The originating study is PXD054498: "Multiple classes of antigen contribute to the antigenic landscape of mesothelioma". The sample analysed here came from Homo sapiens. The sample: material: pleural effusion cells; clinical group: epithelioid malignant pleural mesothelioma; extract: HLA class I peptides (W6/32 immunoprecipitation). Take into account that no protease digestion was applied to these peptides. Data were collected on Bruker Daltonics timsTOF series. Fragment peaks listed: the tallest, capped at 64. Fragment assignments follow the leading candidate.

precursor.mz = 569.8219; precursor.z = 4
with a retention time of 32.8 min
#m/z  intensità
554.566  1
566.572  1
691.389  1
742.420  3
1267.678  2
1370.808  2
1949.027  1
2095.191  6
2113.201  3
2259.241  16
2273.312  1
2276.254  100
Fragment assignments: 742.420 y5 | 2095.191 b16 | 1267.678 b10-NH3 | 1949.027 b15-H2O | 2276.254 prec
Sequences that fit:
  (-17.03)-QRTIVIRRDYLHYIRKY - 60%
  NREKLTLQKSLKRAEAEVY - 5%
  something else - 35%